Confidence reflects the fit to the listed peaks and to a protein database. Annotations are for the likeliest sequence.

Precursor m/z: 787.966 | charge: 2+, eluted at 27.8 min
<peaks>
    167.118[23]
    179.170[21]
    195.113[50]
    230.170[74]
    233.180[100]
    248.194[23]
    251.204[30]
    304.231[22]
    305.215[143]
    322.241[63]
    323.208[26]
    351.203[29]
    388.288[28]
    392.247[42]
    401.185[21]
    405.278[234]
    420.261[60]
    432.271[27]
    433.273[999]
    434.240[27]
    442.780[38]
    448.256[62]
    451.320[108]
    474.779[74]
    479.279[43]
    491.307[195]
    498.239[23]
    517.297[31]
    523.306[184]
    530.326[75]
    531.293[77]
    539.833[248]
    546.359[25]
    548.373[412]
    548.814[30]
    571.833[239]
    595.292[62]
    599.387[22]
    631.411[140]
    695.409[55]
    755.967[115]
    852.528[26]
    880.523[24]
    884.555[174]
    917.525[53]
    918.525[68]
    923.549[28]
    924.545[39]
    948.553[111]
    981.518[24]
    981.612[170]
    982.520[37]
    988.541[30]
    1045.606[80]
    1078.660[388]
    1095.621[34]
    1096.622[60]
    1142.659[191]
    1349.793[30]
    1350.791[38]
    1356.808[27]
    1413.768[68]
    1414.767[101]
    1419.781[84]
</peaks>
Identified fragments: 451.320 is y1, 548.373 is y2, 695.409 is y3, 948.553 is y6, 474.779 is y6^2, 1045.606 is y7, 523.306 is y7^2, 1142.659 is y8, 571.833 is y8^2, 433.273 is b1, 530.326 is b2, 880.523 is b6, 631.411 is y3-CH4SO, 884.555 is y6-CH4SO, 442.780 is y6-CH4SO^2, 981.612 is y7-CH4SO, 491.307 is y7-CH4SO^2, 1078.660 is y8-CH4SO, 539.833 is y8-CH4SO^2, 405.278 is a1, 599.387 is a3, 852.528 is a6, 755.967 is precursor-CH4SO^2, 167.118 is internal PP-CO, 195.113 is internal PP, 351.203 is internal PPGV, 401.185 is internal PGVM[+15.9949], 448.256 is internal PPPGV, 498.239 is internal PPGVM[+15.9949], 595.292 is internal PPPGVM[+15.9949], 305.215 is tag ion
Suggested sequence: [+304.2071]-QPPPGVM[+15.9949]PK[+304.2071]
Certainty: near certain
Lower-ranked matches: n/a
Modified residues: a TMTpro tag on the N-terminus, oxidation on M7 and a TMTpro tag on K9
Formula: C59[13C]14H121N13[15N]4O18S
Bond coverage: 6 of 8
From protein: CCR4-NOT transcription complex subunit 1 (CNOT1, A5YKK6)
Protein's organism: Homo sapiens
Residues whose order the peaks leave open: P4-V6

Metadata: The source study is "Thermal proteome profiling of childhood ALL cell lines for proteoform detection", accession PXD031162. Sample: Homo sapiens. The sample: material: cells; health: childhood B cell precursor acute lymphoblastic leukemia; extract: soluble protein after heat treatment; fraction: 57. Proteolytic enzyme: trypsin. The peptide ions were fragmented by HCD; the mass spectrometer was Q Exactive HF.